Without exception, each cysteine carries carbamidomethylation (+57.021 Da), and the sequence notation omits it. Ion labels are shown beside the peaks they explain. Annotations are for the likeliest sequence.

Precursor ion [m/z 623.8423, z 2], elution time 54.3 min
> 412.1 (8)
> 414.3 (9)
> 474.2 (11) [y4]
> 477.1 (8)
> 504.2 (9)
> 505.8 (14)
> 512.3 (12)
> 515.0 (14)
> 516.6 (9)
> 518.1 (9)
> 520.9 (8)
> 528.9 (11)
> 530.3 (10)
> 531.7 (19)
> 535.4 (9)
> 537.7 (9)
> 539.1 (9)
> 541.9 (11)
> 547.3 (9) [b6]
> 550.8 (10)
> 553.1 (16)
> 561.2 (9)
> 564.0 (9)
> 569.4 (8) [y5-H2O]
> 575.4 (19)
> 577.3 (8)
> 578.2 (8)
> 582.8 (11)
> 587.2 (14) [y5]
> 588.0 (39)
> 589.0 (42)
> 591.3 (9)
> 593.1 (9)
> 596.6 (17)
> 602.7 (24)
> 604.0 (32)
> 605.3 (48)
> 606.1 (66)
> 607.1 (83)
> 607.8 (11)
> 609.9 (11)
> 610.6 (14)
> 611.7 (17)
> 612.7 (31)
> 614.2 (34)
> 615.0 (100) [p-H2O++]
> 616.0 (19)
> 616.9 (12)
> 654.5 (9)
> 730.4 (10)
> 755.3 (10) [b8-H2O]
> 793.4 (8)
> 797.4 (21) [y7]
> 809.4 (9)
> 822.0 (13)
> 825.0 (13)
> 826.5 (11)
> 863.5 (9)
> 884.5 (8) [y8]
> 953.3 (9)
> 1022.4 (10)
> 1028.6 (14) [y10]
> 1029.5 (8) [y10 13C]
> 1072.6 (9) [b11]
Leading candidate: AFSGSPIIGEIR
How sure: very strong, 99%
Modified residues: none
Calculated monoisotopic mass: 1245.6717 Da
Bonds covered: 7 of 11

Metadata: The peptides come from proteins digested with trypsin. The fragmentation method was CID. The fragment scans are low resolution (about ±0.5 m/z).